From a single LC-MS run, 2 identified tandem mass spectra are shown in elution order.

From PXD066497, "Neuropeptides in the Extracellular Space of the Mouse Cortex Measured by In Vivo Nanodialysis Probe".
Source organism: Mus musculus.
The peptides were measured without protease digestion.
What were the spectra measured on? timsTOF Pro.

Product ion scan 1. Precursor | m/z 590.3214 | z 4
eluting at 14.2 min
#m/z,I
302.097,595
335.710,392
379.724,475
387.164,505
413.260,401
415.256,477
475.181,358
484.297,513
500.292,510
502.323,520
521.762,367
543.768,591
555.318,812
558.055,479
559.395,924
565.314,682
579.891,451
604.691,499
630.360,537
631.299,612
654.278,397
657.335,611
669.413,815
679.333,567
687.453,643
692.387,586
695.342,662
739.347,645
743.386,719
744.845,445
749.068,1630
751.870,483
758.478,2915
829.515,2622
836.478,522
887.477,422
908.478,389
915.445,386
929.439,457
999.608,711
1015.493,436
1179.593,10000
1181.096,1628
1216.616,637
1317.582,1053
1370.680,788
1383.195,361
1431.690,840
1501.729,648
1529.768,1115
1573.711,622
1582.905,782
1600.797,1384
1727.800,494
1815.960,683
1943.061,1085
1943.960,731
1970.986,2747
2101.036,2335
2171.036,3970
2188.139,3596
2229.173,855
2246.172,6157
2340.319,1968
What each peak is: 559.395 = y5; 687.453 = y6 +Q; 758.478 = y7 +A; 829.515 = y8 +A; 630.360 = y12^2+; 2188.139 = y20; 749.068 = y21^3+ +G; 1529.768 = b14; 1600.797 = b15 +A; 335.710 = y6-17^2+; 302.097 = internal-GDE
Candidate: LGDEETVRKAMEAVAAQGKVKK
Posterior probability: 0.90
Precursor error: -7.3 ppm; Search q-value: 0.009; Protein match: Phosphoglycerate mutase 1 (Pgam1, Q9DBJ1); Observed mass: 2357.256 Da

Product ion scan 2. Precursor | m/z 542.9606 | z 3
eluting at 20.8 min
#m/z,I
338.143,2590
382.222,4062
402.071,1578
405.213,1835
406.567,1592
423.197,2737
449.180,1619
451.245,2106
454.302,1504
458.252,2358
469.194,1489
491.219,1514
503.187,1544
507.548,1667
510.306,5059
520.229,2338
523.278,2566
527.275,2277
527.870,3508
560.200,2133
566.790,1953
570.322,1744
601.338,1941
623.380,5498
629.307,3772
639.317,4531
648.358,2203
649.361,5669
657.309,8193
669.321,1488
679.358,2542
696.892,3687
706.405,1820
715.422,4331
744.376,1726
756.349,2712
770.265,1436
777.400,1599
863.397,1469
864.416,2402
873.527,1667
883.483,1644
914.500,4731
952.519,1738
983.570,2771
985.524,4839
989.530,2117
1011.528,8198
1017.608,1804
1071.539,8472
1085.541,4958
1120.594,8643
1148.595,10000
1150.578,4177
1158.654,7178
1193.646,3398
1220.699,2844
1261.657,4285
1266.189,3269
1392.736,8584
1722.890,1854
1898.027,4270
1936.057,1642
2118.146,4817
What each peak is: 510.306 = y4; 623.380 = y5 +L; 873.527 = y7 +HI; 1158.654 = y10 +AVD; 648.358 = y11^2+ +H; 696.892 = y12^2+ +P; 639.317 = b6
Candidate: SFPHAVDHILQHLL
Posterior probability: 0.90
Precursor error: -4.8 ppm; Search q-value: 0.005; Protein match: Haloacid dehalogenase-like hydrolase domain-containing protein 2 (Hdhd2, Q3UGR5); Observed mass: 1625.860 Da